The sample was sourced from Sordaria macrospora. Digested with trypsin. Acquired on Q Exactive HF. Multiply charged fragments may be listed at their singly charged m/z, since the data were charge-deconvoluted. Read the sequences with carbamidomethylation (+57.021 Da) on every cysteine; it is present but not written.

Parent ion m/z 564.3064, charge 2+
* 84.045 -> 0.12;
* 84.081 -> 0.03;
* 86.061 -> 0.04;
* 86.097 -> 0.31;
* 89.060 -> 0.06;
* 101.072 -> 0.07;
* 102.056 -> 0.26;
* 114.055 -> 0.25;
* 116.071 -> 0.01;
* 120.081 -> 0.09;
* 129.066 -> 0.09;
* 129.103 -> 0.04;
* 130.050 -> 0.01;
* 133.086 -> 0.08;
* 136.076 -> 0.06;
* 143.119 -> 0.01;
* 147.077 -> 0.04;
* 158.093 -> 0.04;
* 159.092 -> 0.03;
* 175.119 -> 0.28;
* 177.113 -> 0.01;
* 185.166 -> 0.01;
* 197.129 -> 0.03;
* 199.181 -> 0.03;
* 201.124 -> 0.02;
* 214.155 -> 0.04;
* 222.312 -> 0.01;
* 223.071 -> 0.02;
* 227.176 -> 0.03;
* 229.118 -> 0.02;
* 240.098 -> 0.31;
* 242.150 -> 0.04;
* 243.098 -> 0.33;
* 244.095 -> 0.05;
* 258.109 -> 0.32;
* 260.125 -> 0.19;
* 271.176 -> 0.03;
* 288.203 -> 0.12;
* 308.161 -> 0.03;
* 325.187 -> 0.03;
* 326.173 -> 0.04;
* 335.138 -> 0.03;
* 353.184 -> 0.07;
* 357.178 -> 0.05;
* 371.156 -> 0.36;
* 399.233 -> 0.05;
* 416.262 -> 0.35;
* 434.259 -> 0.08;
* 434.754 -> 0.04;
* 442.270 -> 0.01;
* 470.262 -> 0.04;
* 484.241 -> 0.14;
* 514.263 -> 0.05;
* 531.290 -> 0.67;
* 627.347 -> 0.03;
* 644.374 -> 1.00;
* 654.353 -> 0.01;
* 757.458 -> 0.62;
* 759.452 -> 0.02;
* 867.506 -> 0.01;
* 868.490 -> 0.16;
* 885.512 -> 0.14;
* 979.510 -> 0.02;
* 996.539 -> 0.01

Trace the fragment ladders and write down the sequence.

Converting the precursor at m/z 564.3064 (2+) to neutral mass gives 1126.598 Da.

y ladder, read from the C-terminal end, beginning with water plus a proton (19.018):
y1 175.119: +156.101 = R
y2 288.203: +113.084 = L/I
y3 416.262: +128.059 = Q
y4 531.290: +115.028 = D
y5 644.374: +113.084 = L/I
y6 757.458: +113.084 = L/I
y7 885.512: +128.054 = Q
From the last y ion to the intact peptide (MH+): 242.09 = maybe N + Q; order not shown

Reading the b ions from the N-terminus, with a proton (1.007) as the start:
b1 114.055: +113.048 = A with the terminal +42.01
b2 243.098: +129.043 = E
b3 371.156: +128.058 = Q
b4 484.241: +113.085 = L/I

Assigned peptide [Acetyl]-AEQLLDQIR, theoretical mass 1126.598 Da. The masses do not tell L from I, so that choice is not read from the ladders.

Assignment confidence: 0.99
Annotation:
84.045 → imm. E-H2O
86.061 → a1
86.097 → imm. L/I
101.072 → imm. Q
102.056 → imm. E
114.055 → b1
158.093 → y1-NH3
175.119 → y1
199.181 → LL-CO internal
201.124 → LD-CO internal
214.155 → QL-CO internal
227.176 → LL internal
229.118 → LD internal
240.098 → EQ-H2O internal
242.150 → QL internal
243.098 → b2
244.095 → DQ internal
258.109 → EQ internal
271.176 → y2-NH3
288.203 → y2
357.178 → LDQ internal
371.156 → b3
399.233 → y3-NH3
416.262 → y3
434.259 → y7-H2O++
470.262 → QLLD internal
484.241 → b4
514.263 → y4-NH3
531.290 → y4
627.347 → y5-NH3
644.374 → y5
757.458 → y6
867.506 → y7-H2O
868.490 → y7-NH3
885.512 → y7